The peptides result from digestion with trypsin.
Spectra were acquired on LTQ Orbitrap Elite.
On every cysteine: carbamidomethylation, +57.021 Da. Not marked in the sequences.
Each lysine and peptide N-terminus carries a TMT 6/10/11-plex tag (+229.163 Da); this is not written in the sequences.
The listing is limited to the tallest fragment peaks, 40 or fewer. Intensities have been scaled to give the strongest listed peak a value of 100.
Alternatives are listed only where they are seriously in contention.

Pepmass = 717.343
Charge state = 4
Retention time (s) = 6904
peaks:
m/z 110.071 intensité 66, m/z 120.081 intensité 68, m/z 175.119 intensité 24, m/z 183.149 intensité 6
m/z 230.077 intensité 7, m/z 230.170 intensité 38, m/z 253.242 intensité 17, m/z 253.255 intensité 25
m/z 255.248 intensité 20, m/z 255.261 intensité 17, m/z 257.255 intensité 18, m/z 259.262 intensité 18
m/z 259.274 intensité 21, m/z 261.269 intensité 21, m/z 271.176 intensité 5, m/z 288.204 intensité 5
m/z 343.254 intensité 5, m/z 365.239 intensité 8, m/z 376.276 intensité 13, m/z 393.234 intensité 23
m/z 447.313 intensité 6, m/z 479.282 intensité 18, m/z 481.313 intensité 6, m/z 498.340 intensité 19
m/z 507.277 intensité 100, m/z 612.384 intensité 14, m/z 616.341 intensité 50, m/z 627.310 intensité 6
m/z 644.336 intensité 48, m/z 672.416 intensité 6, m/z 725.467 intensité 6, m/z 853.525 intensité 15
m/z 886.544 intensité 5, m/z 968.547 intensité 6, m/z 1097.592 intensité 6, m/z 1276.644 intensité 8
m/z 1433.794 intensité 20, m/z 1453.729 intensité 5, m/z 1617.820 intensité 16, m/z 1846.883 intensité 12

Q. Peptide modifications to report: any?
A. Negative.

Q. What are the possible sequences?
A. YNHFNDGGDFGCREDQINPLLR
Reliability: near certain, 99%

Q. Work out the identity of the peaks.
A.
  110.071 imm. H
  120.081 imm. F
  175.119 y1
  230.077 int ND
  230.170 whole tag
  271.176 y2-NH3
  288.204 y2
  365.239 a1
  393.234 b1
  479.282 a2
  481.313 y4-NH3
  498.340 y4
  507.277 b2
  612.384 y5
  616.341 a3
  627.310 b3-NH3
  644.336 b3
  725.467 y6
  853.525 y7
  968.547 y8
  1097.592 y9
  1453.729 y12-NH3
  1617.820 y13
  1846.883 y16

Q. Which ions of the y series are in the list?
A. y1, y2, y4, y5, y6, y7, y8, y9, y13 and y16.

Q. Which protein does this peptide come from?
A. Large ribosomal subunit protein uL30 (MGAL_10B033177, A0A8B6E6I0), residues 232 to 253.

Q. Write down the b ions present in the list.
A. b1, b2 and b3.

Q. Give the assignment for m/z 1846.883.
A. The peak at m/z 1846.883 is y16: the last 16 residues (GGDFGCREDQINPLLR), charge 1+.